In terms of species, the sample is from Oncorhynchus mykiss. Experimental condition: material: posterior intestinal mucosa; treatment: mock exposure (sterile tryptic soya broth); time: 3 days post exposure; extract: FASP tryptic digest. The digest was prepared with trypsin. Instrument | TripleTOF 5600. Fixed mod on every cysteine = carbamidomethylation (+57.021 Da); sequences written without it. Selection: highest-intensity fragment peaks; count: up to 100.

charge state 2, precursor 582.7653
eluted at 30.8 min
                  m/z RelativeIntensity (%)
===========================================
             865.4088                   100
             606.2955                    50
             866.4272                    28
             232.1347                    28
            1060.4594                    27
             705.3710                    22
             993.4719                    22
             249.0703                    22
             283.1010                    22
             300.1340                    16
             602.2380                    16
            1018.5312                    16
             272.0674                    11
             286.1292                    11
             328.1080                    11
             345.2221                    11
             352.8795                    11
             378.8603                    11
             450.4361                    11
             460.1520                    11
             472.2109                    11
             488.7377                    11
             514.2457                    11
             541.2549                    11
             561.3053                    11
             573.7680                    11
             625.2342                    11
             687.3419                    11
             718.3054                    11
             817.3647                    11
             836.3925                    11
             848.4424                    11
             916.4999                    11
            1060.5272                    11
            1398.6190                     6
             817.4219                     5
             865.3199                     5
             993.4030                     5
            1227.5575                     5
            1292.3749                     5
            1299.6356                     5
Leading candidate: NGQCVNM[+15.9949]IGR
Estimated confidence: 99%
Theoretical neutral mass: 1163.5176 Da
Error: -1.3 ppm
Matched intensity: 41%
Bond coverage: 5 of 9
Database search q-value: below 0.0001
From protein: Fibrillin 1 (FBN1, A0A8K9X9E6)
Fragment assignments: {"y3": 345.2221, "y5": 606.2955, "y6": 705.3710, "y7": 865.4088, "y8": 993.4719, "b3": 300.1340, "b4": 460.1520, "b3-NH3": 283.1010, "precursor-H2O++": 573.7680}